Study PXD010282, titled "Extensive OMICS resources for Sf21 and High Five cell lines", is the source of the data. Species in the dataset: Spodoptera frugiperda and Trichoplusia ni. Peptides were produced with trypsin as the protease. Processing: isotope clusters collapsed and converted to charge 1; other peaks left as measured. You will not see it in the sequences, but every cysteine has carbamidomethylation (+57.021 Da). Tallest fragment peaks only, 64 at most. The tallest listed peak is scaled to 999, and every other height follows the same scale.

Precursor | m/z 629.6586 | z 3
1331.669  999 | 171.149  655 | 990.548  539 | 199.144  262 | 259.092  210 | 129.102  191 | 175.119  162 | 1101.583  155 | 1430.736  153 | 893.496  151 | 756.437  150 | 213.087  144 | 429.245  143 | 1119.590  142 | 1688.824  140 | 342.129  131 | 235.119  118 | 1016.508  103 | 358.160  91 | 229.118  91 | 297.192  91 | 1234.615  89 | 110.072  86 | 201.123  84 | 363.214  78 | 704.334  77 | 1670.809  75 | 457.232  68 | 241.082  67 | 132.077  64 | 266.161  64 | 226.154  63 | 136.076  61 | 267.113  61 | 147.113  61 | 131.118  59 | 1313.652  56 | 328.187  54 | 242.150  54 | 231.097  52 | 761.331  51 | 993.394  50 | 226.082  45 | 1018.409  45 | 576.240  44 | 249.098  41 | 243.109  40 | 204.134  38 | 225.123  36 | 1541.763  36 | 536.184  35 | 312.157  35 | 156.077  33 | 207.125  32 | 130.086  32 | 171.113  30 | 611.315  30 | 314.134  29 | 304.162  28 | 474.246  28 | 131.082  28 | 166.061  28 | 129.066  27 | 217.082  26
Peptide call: VVEEVPDEPHKPVQER, 99%
Matched intensity: 78%
Bonds covered: 11 of 15
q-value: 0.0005
Protein's organism: Spodoptera frugiperda
Neutral mass: 1885.954 Da
Identified fragments: 175.119 = y1, 304.162 = y2, 756.437 = y6, 893.496 = y7, 990.548 = y8, 1119.590 = y9, 1234.615 = y10, 1331.669 = y11, 1430.736 = y12, 1688.824 = y14, 199.144 = b2, 328.187 = b3, 457.232 = b4, 611.315 = y5-NH3, 1101.583 = y9-H2O, 1313.652 = y11-H2O, 1541.763 = y13-H2O, 1670.809 = y14-H2O, 171.149 = a2, 201.123 = VE-CO internal, 207.125 = PH-CO internal, 213.087 = PD internal, 226.154 = KP internal, 229.118 = VE internal, 231.097 = EE-CO internal, 235.119 = PH internal, 241.082 = EE-H2O internal, 259.092 = EE internal, 266.161 = HK internal, 312.157 = VPD internal, 342.129 = PDE internal, 358.160 = VEE internal, 363.214 = PHK internal, 576.240 = PDEPH internal, 704.334 = PDEPHK internal, 110.072 = Imm-H